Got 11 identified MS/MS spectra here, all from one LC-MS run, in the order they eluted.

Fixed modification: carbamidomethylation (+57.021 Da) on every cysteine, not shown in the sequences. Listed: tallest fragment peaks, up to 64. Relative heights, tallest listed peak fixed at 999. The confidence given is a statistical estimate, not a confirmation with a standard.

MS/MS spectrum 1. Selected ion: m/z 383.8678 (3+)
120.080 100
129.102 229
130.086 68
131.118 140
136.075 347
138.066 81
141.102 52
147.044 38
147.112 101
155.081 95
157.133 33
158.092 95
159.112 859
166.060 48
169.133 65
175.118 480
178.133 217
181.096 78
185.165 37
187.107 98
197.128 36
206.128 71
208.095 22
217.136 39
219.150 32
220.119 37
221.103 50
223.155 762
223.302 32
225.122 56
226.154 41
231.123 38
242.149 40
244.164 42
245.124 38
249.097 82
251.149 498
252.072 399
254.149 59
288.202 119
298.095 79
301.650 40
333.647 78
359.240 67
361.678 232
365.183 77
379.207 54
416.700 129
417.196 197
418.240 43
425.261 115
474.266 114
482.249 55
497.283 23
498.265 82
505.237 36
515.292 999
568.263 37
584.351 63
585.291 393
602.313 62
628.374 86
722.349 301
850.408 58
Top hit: SVLQHCHLR
Match confidence: almost certain
Explained intensity: 34%
Bond coverage: 7 of 8
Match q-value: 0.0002
Assignments:
- a2, 159.112
- y1, 175.118
- y4, 585.291
- y5, 722.349
- y5++, 361.678
- y6-NH3++, 417.196
- y2, 288.202
- y3, 425.261
- b2, 187.107
- y1-NH3, 158.092
- y6, 850.408
- y7++, 482.249
- internal LQH, 379.207
- y4-NH3, 568.263

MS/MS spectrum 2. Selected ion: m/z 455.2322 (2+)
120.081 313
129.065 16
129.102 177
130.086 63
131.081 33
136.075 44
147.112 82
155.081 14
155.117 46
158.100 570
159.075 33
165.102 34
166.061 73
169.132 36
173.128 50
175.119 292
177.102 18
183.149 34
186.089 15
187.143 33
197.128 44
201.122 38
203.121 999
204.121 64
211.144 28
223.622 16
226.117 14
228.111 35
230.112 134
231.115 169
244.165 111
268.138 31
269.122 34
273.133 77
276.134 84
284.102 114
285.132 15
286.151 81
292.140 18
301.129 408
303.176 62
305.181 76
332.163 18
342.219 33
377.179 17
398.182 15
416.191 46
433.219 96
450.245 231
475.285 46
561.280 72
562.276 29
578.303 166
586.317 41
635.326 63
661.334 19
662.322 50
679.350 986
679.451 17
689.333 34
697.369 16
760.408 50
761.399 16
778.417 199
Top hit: MVTQFQR
Match confidence: almost certain
Explained intensity: 60%
Bond coverage: 6 of 6
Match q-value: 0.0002
From protein: Apoptotic protease-activating factor 1 (Apaf1, O88879)
Taxon: Mus musculus
Assignments:
- a2, 203.121
- y5, 679.350
- imm(F), 120.081
- y1, 175.119
- y3, 450.245
- y6, 778.417
- b2, 231.115
- y4, 578.303
- internal TQ, 230.112
- y3-NH3, 433.219
- internal QF, 276.134
- y2-NH3, 286.151
- y4-NH3, 561.280
- y2, 303.176
- internal VT-CO, 173.128
- y6-H2O, 760.408
- y5-NH3, 662.322
- internal VT, 201.122
- y5-H2O, 661.334
- b3, 332.163
- internal TQF, 377.179
- y6-NH3, 761.399

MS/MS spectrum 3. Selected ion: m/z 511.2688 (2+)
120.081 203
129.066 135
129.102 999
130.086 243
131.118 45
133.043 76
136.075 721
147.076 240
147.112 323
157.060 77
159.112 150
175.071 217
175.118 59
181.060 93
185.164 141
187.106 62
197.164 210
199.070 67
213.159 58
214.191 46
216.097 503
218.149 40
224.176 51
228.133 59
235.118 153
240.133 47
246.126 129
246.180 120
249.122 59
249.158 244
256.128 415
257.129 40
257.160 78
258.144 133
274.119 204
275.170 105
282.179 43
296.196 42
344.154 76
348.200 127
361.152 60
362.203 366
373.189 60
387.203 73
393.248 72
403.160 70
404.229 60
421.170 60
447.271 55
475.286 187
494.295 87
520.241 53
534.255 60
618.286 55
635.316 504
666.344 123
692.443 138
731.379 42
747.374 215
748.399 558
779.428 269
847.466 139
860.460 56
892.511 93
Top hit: SSVLCLSQK
Match confidence: almost certain
Explained intensity: 50%
Bond coverage: 7 of 8
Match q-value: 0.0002
From protein: Transforming acidic coiled-coil-containing protein 3 (Tacc3, Q9JJ11)
Taxon: Mus musculus
Assignments:
- y1-H2O, 129.102
- y6, 748.399
- y5, 635.316
- b3-H2O, 256.128
- y3, 362.203
- y1, 147.112
- y1-NH3, 130.086
- a2, 147.076
- b2, 175.071
- b7, 747.374
- y4, 475.286
- y7, 847.466
- y2-NH3, 258.144
- y2, 275.170
- y2-H2O, 257.160
- b2-H2O, 157.060
- imm(C(cam)), 133.043
- internal LCL, 387.203
- internal VLC, 373.189
- internal CLS, 361.152
- y5-NH3, 618.286
- y6-NH3, 731.379
Another precursor seems to contribute: KIIGDTFVK/2 at m/z 510.81, with y2 246.180, y3 393.248, y4 494.295, y6 666.344, y7 779.428, y8 892.511

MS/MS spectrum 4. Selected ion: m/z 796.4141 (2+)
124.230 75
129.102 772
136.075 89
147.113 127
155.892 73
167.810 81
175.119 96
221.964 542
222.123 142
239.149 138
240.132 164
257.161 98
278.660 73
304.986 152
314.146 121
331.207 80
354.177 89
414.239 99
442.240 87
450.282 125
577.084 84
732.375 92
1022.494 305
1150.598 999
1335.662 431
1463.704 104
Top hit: KQNAPMTLEEFRK
Match confidence: highly likely
Explained intensity: 64%
Bond coverage: 5 of 12
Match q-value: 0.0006
From protein: Golgi-specific brefeldin A-resistance guanine nucleotide exchange factor 1 (Gbf1, Q6DFZ1)
Taxon: Mus musculus
Assignments:
- y9, 1150.598
- y1-H2O, 129.102
- y11, 1335.662
- b2-NH3, 240.132
- b2-H2O, 239.149
- y1, 147.113
- y3, 450.282
- internal QNA, 314.146
- y12, 1463.704
- b2, 257.161
- y12++, 732.375
- b3-NH3, 354.177
- b4, 442.240

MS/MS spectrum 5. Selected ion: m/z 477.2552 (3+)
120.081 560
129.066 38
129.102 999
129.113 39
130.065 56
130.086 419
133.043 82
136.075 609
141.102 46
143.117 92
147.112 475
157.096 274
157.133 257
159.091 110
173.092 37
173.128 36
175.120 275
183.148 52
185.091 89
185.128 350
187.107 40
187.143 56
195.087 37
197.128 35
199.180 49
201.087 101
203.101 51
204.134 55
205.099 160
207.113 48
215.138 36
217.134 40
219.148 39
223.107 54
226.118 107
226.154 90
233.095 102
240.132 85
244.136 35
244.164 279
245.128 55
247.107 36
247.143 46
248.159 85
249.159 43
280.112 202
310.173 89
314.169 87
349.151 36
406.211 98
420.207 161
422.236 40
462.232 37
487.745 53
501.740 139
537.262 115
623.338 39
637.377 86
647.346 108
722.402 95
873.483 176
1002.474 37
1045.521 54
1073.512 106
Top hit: HGDRYPLYAIPK
Match confidence: almost certain
Explained intensity: 42%
Bond coverage: 6 of 11
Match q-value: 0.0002
From protein: 2-phosphoxylose phosphatase 1 (Pxylp1, Q8BHA9)
Taxon: Mus musculus
Assignments:
- y1-H2O, 129.102
- imm(Y), 136.075
- y1, 147.112
- y1-NH3, 130.086
- y2, 244.164
- b7++, 420.207
- b8++, 501.740
- b9++, 537.262
- b9, 1073.512
- y2-H2O, 226.154
- a9, 1045.521
- imm(R), 129.113
- b8, 1002.474
- b2, 195.087

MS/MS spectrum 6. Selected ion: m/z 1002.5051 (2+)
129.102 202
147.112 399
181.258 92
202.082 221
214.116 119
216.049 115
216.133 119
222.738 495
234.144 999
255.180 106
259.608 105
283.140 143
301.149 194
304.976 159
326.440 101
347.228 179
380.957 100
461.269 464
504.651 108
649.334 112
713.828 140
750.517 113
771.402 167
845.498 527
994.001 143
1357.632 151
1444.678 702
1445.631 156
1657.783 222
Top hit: NSVSINRPAMSASEVNISK
Match confidence: highly likely
Explained intensity: 62%
Bond coverage: 8 of 18
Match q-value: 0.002
From protein: Triacylglycerol hydrolase DDHD2 (Ddhd2, Q80Y98)
Taxon: Mus musculus
Assignments:
- y2, 234.144
- b14, 1444.678
- y4, 461.269
- y1, 147.112
- b16, 1657.783
- b2, 202.082
- y1-H2O, 129.102
- b3, 301.149
- y3, 347.228
- b7, 771.402
- b3-H2O, 283.140
- precursor-NH3++, 994.001
- internal VN, 214.116
- y2-H2O, 216.133

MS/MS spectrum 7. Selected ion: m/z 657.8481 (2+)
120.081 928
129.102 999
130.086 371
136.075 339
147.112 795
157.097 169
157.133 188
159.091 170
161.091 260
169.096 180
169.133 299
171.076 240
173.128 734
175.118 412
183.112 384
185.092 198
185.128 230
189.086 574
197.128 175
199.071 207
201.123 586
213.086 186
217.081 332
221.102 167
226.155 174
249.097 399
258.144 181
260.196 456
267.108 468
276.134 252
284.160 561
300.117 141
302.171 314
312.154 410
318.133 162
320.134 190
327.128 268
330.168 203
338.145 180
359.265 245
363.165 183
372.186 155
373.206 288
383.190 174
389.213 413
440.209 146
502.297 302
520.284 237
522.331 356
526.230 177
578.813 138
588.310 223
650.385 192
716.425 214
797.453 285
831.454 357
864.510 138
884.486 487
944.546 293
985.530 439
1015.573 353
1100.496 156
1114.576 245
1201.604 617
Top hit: ISETSFQYVLK
Match confidence: almost certain
Explained intensity: 57%
Bond coverage: 10 of 10
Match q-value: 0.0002
From protein: Zinc finger protein 518A (Znf518a, B2RRF6)
Taxon: Mus musculus
Assignments:
- y1-H2O, 129.102
- imm(F), 120.081
- y1, 147.112
- a2, 173.128
- y10, 1201.604
- b2, 201.123
- internal TS, 189.086
- y7, 884.486
- y2, 260.196
- y8, 985.530
- b3-H2O, 312.154
- b2-H2O, 183.112
- y1-NH3, 130.086
- y4, 522.331
- imm(Y), 136.075
- internal SE, 217.081
- a3, 302.171
- y6, 797.453
- internal TS-CO, 161.091
- internal FQ, 276.134
- y3, 359.265
- y9, 1114.576
- internal TS-H2O, 171.076
- internal SE-H2O, 199.071
- b3, 330.168
- y5, 650.385
- internal SFQ, 363.165
- internal SFQY, 526.230

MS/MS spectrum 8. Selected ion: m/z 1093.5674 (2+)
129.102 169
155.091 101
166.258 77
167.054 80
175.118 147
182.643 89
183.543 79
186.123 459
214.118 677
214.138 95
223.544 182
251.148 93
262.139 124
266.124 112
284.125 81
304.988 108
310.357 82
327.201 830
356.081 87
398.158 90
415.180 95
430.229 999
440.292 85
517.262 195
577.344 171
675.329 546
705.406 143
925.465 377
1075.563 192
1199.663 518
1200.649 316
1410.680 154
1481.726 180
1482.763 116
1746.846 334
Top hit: NVLLHQAGEIWHISASPADK
Match confidence: almost certain
Explained intensity: 70%
Bond coverage: 11 of 19
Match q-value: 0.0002
From protein: EARP and GARP complex-interacting protein 1 (Eipr1, Q8K0G5)
Taxon: Mus musculus
Assignments:
- y4, 430.229
- b3, 327.201
- b2, 214.118
- y7, 675.329
- a2, 186.123
- y9, 925.465
- y16, 1746.846
- y5, 517.262
- y14, 1481.726
- b5, 577.344
- y1-H2O, 129.102
- y13, 1410.680
- b6, 705.406
- y2, 262.139
- internal HQ, 266.124
- internal LH, 251.148
- b4, 440.292
- internal PAD, 284.125

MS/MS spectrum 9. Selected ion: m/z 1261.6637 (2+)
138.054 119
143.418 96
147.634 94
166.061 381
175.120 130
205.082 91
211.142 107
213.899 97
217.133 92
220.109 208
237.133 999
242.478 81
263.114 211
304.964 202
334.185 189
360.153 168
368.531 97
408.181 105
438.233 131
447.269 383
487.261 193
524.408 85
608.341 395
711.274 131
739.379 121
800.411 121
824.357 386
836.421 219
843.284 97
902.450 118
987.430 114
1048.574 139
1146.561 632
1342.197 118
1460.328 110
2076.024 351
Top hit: VHPIPLESGGSSDVVLVSYVPSQR
Match confidence: highly likely
Explained intensity: 31%
Bond coverage: 7 of 23
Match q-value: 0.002
From protein: SH2B adapter protein 1 (Sh2b1, Q91ZM2)
Taxon: Mus musculus
Assignments:
- b2, 237.133
- b4, 447.269
- y7, 836.421
- y4, 487.261
- b3, 334.185
- y9, 1048.574
- y1, 175.120

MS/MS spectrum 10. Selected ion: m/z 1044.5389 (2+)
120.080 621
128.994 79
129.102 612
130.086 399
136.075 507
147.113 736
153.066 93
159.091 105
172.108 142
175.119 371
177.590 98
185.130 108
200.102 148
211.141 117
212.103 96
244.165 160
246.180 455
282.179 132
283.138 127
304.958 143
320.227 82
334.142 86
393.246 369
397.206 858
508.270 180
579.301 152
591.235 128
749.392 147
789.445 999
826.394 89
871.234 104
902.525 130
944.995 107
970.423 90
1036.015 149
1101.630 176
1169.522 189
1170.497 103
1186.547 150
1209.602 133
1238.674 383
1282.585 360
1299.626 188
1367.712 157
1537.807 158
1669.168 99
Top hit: QATSYGIEHAQLPLADFVK
Match confidence: almost certain
Explained intensity: 81%
Bond coverage: 12 of 18
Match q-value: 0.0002
From protein: tRNA methyltransferase 10 homolog A (Trmt10a, Q8C1Z8)
Taxon: Mus musculus
Assignments:
- y7, 789.445
- internal PLAD, 397.206
- y1, 147.113
- imm(F), 120.080
- y1-H2O, 129.102
- imm(Y), 136.075
- y2, 246.180
- y1-NH3, 130.086
- y11, 1238.674
- y3, 393.246
- b12-NH3, 1282.585
- b11-NH3, 1169.522
- b12, 1299.626
- y4, 508.270
- y10, 1101.630
- y14, 1537.807
- y12, 1367.712
- y5, 579.301
- b11, 1186.547
- precursor-NH3++, 1036.015
- b2, 200.102
- a2, 172.108
- internal PLA, 282.179
- y8, 902.525
- b6-NH3, 591.235
- b3-H2O, 283.138
- internal LP, 211.141
- y17++, 944.995
- b9-NH3, 970.423

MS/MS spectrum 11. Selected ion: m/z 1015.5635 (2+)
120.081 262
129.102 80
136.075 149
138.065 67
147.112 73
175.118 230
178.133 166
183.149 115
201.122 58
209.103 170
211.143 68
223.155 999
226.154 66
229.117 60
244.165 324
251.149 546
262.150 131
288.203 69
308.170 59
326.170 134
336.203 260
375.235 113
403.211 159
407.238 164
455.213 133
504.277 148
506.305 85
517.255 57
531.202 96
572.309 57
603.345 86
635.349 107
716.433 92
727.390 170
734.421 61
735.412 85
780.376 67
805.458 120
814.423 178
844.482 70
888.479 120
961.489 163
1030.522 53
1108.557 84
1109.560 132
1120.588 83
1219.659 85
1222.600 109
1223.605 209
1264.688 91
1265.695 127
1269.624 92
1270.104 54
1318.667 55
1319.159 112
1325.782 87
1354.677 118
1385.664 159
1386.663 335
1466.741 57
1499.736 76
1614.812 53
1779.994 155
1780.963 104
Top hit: HIPLDEPIDLLNVAFVPK
Match confidence: highly likely
Explained intensity: 35%
Bond coverage: 7 of 17
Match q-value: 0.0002
From protein: Asparagine synthetase domain-containing protein 1 (Asnsd1, Q8BFS9)
Taxon: Mus musculus
Assignments:
- a2, 223.155
- b2, 251.149
- y2, 244.165
- imm(F), 120.081
- y16, 1779.994
- internal PLD, 326.170
- internal PLDE, 455.213
- y12, 1325.782
- b13++, 735.412
- y1-H2O, 129.102
- y1, 147.112
- y2-H2O, 226.154
- b10++, 572.309
- b9, 1030.522
Another precursor seems to contribute: ATENDIYNFFSPLNPMR/2 at m/z 1014.97, with y1 175.118, y3 403.211, y4 517.255, b5 531.202, y6 727.390, y7 814.423, y8 961.489, y9 1108.557, y10 1222.600, y11 1385.664

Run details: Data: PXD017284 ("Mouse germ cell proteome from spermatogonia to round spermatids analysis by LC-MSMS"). This one is from Mus musculus. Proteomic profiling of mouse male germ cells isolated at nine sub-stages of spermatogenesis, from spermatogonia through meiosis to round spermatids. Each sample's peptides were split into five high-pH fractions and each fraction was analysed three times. Sample details: material: male germ cells; fraction: fraction 4. Cleaved with trypsin. Measured on Q Exactive HF (HCD).